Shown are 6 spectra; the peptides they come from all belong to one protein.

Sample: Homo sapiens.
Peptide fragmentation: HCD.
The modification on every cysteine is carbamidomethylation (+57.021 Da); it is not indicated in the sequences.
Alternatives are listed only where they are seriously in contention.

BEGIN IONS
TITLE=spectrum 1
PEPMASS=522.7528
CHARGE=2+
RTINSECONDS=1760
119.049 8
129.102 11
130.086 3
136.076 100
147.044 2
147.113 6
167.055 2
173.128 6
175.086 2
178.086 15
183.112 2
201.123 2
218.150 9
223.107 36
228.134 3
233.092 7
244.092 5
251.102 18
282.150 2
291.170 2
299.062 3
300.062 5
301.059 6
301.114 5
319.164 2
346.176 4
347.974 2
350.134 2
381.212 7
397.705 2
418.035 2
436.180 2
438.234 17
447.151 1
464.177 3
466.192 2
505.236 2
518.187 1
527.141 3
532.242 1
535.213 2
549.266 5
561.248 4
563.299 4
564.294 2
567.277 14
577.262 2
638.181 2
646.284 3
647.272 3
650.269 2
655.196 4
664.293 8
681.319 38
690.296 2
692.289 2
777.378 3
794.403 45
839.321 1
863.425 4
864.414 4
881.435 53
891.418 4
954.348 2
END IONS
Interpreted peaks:
147.113 → y1+ +K
218.150 → y2+ +A
381.212 → y3+ +Y
438.234 → y4+ +G
567.277 → y5+ +E
681.319 → y6+ +N
794.403 → y7+ +L
397.705 → y7++
881.435 → y8+ +S
251.102 → b2+ +YS
664.293 → b6+
129.102 → y1-H2O+
130.086 → y1-NH3+
201.123 → y2-NH3+
549.266 → y5-H2O+
777.378 → y7-NH3+
863.425 → y8-H2O+
864.414 → y8-NH3+
233.092 → b2-H2O+
346.176 → b3-H2O+
646.284 → b6-H2O+
647.272 → b6-NH3+
223.107 → a2+
228.134 → LN internal
244.092 → NE internal
301.114 → NEG internal
350.134 → EGY internal
464.177 → NEGY internal
136.076 → immonium Y
What it could be:
1) YSLNEGYAK (99%)

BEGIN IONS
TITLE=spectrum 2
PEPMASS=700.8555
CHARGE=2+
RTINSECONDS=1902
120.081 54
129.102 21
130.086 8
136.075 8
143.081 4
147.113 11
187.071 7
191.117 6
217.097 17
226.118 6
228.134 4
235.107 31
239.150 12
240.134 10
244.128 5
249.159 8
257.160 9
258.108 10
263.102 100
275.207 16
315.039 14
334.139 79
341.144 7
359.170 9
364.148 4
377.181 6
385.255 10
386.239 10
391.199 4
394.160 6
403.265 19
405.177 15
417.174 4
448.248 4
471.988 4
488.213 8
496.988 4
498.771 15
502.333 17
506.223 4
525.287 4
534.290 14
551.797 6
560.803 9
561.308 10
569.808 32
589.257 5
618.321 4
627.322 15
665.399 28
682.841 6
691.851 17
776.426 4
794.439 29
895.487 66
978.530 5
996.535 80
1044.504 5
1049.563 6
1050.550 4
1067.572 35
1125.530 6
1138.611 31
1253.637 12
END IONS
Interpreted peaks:
147.113 → y1+ +K
275.207 → y2+ +K
403.265 → y3+ +Q
502.333 → y4+ +V
665.399 → y5+ +Y
794.439 → y6+ +E
895.487 → y7+ +T
448.248 → y7++
996.535 → y8+ +T
498.771 → y8++
1067.572 → y9+ +A
534.290 → y9++
1138.611 → y10+ +A
569.808 → y10++
1253.637 → y11+ +D
627.322 → y11++
263.102 → b2+ +FD
334.139 → b3+ +A
405.177 → b4+ +A
506.223 → b5+ +T
129.102 → y1-H2O+
130.086 → y1-NH3+
385.255 → y3-H2O+
386.239 → y3-NH3+
776.426 → y6-H2O+
978.530 → y8-H2O+
1049.563 → y9-H2O+
1050.550 → y9-NH3+
525.287 → y9-H2O++
560.803 → y10-H2O++
618.321 → y11-H2O++
488.213 → b5-H2O+
589.257 → b6-H2O+
235.107 → a2+
377.181 → a4+
691.851 → p-H2O++
143.081 → AA internal
187.071 → DA internal
226.118 → AAT-H2O internal
228.134 → VQ internal
244.128 → AAT internal
257.160 → QK internal
258.108 → DAA internal
391.199 → YVQ internal
394.160 → TEY internal
120.081 → immonium F
136.075 → immonium Y
561.308 → y10-H2O++ isotope
What it could be:
1) FDAATTEYVQKK (99%)

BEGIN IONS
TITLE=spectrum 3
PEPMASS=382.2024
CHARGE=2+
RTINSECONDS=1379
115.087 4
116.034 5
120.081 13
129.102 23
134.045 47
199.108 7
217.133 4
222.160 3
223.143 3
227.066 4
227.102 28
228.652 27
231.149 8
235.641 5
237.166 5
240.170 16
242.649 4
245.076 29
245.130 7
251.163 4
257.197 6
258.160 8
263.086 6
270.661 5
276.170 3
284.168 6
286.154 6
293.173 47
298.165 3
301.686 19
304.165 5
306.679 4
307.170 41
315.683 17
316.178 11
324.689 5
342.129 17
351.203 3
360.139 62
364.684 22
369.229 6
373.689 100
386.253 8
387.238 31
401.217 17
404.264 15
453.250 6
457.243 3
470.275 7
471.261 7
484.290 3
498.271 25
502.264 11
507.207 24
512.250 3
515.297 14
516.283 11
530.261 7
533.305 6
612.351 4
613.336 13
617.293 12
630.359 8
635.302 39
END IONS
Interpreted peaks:
134.045 → y1+ +D
263.086 → y2+ +E
360.139 → y3+ +P
507.207 → y4+ +F
635.302 → y5+ +K
257.197 → b2+ +KK
404.264 → b3+ +F
251.163 → b4++ +P
630.359 → b5+ +E
315.683 → b5++
116.034 → y1-H2O+
245.076 → y2-H2O+
342.129 → y3-H2O+
617.293 → y5-H2O+
240.170 → b2-NH3+
386.253 → b3-H2O+
387.238 → b3-NH3+
484.290 → b4-NH3+
242.649 → b4-NH3++
612.351 → b5-H2O+
613.336 → b5-NH3+
306.679 → b5-H2O++
307.170 → b5-NH3++
373.689 → p-NH3++
199.108 → PE-CO internal
217.133 → FP-CO internal
227.102 → PE internal
245.130 → FP internal
276.170 → KF internal
502.264 → KFPE internal
120.081 → immonium F
What it could be:
1) KKFPED (98%)

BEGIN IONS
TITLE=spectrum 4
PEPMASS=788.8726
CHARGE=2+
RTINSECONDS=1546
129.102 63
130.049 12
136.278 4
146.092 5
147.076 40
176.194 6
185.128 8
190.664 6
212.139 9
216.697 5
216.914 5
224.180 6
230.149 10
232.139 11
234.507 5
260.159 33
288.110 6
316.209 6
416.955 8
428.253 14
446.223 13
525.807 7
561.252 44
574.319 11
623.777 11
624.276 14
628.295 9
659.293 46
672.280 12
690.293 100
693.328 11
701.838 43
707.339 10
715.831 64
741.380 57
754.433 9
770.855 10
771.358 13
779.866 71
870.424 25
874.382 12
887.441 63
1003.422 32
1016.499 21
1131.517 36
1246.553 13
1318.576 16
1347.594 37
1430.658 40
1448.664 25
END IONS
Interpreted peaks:
147.076 → y1+ +Q
260.159 → y2+ +L
574.319 → y5+ +KDA
887.441 → y8+ +PSE
1016.499 → y9+ +E
1347.594 → y12+ +SED
1448.664 → y13+ +T
230.149 → b2+ +KT
446.223 → b4+ +SE
561.252 → b5+ +D
690.293 → b6+ +E
874.382 → b8+ +PS
1003.422 → b9+ +E
1131.517 → b10+ +K
1246.553 → b11+ +D
623.777 → b11++
659.293 → b12++ +A
1430.658 → b13+ +L
715.831 → b13++
130.049 → y1-NH3+
870.424 → y8-NH3+
212.139 → b2-H2O+
672.280 → b6-H2O+
779.866 → p-H2O++
185.128 → AL internal
428.253 → KDAL internal
628.295 → PSEKDA internal
624.276 → b11++ isotope
What it could be:
1) KTSEDEPSEKDALQ (99%)

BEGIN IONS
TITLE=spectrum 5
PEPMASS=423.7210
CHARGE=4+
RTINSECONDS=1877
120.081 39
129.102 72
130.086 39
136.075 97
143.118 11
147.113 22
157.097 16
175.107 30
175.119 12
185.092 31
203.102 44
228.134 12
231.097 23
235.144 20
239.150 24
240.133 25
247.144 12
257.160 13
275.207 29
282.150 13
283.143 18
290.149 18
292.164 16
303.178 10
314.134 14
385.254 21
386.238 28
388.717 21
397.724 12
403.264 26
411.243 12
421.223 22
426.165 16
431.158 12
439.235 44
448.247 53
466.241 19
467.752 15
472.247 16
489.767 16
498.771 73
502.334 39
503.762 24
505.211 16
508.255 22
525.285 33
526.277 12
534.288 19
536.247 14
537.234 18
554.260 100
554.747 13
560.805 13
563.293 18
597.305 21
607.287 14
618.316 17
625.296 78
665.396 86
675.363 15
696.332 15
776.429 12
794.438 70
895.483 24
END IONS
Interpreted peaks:
147.113 → y1+ +K
275.207 → y2+ +K
403.264 → y3+ +Q
502.334 → y4+ +V
665.396 → y5+ +Y
794.438 → y6+ +E
397.724 → y6++
895.483 → y7+ +T
448.247 → y7++
498.771 → y8++ +T
534.288 → y9++ +A
292.164 → b2+ +KY
439.235 → b3+ +F
554.260 → b4+ +D
625.296 → b5+ +A
696.332 → b6+ +A
129.102 → y1-H2O+
130.086 → y1-NH3+
385.254 → y3-H2O+
386.238 → y3-NH3+
776.429 → y6-H2O+
388.717 → y6-H2O++
489.767 → y8-H2O++
525.285 → y9-H2O++
560.805 → y10-H2O++
618.316 → y11-H2O++
421.223 → b3-H2O+
536.247 → b4-H2O+
537.234 → b4-NH3+
607.287 → b5-H2O+
597.305 → a5+
175.107 → TT-CO internal
185.092 → TT-H2O internal
203.102 → TT internal
228.134 → VQ internal
231.097 → TE internal
257.160 → QK internal
426.165 → YFD internal
120.081 → immonium F
136.075 → immonium Y
What it could be:
1) KYFDAATTEYVQKK (99%)

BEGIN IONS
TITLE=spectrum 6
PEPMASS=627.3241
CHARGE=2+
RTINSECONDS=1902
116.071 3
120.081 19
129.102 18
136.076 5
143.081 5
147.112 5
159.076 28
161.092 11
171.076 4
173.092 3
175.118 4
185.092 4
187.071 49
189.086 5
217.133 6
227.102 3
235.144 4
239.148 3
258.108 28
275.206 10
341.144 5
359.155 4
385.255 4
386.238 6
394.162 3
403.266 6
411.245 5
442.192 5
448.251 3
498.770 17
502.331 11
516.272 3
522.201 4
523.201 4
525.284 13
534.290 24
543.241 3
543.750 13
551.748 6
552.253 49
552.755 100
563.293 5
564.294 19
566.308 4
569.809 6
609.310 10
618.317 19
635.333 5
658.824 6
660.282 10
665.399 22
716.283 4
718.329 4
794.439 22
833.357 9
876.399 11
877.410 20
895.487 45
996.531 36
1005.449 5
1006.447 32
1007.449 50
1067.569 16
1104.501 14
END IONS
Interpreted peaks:
147.112 → y1+ +K
275.206 → y2+ +K
403.266 → y3+ +Q
502.331 → y4+ +V
665.399 → y5+ +Y
794.439 → y6+ +E
895.487 → y7+ +T
448.251 → y7++
996.531 → y8+ +T
498.770 → y8++
1067.569 → y9+ +A
534.290 → y9++
569.809 → y10++ +A
187.071 → b2+ +DA
258.108 → b3+ +A
359.155 → b4+ +T
129.102 → y1-H2O+
385.255 → y3-H2O+
386.238 → y3-NH3+
525.284 → y9-H2O++
341.144 → b4-H2O+
442.192 → b5-H2O+
833.357 → b8-H2O+
159.076 → a2+
618.317 → p-H2O++
143.081 → AA internal
173.092 → AT internal
394.162 → TEY internal
136.076 → immonium Y
What it could be:
1) DAATTEYVQKK (99%)

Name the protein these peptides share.
Fructose-1,6-bisphosphatase isozyme 2 (FBP2, O00757).

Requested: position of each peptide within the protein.
KTSEDEPSEKDALQ (142-155), YSLNEGYAK (210-218), KYFDAATTEYVQKK (218-231), FDAATTEYVQKK (220-231), DAATTEYVQKK (221-231), KKFPED (231-236).

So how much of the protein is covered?
Covered: 41 of 339 residues = 12%.